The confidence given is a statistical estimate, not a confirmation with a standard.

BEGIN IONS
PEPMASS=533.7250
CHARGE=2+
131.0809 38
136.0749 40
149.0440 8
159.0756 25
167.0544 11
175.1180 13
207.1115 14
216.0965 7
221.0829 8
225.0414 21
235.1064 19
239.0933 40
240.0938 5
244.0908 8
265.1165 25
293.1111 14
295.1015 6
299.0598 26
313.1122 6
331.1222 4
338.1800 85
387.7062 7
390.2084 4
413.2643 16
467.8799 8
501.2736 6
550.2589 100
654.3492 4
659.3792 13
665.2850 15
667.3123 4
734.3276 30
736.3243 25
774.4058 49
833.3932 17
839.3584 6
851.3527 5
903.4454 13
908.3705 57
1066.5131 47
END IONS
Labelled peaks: 131.0809 (a2), 136.0749 (imm(Y)), 159.0756 (b2), 175.1180 (y1), 216.0965 (b3), 244.0908 (int. AGD), 313.1122 (b4-H2O), 331.1222 (b4), 338.1800 (y2), 550.2589 (y4), 665.2850 (y5), 736.3243 (y6), 851.3527 (y7), 908.3705 (y8)
Matches:
#1 SAGDADPDYR, probability 0.99
Mods: none; Molecular formula: C43H63N13O19; Theoretical neutral mass: 1065.4363 Da; Error: -0.8 ppm; Bonds covered: 7 of 9; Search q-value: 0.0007; Cleavage: one end was not made by the enzyme; Residues the ladder does not order: S1-A2, P7-D8

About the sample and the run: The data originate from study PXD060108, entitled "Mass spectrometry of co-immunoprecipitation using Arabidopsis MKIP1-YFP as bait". The sample derives from Arabidopsis thaliana. Co-immunoprecipitation with anti-YFP beads coupled to shotgun proteomics was used to identify proteins bound to the plastid protein MKIP1 in Arabidopsis lines expressing MKIP1-YFP, with untransformed wild-type (Col-0) plants as controls. Three independent experiments with multiple replicate plants were analysed separately. Soluble leaf proteins immunoprecipitated with anti-YFP µMACS beads; TCA precipitation, microwave trypsin digestion, optional Phoenix cleanup; nanoAcquity C18 90-min gradient, Q Exactive DDA top12 HCD; MaxQuant. Sample conditions: strain: Col-0; extract: anti-YFP co-immunoprecipitate. Proteins were proteolysed with trypsin. Data were collected on Q Exactive. Note that fragments of known charge are reported as if singly charged.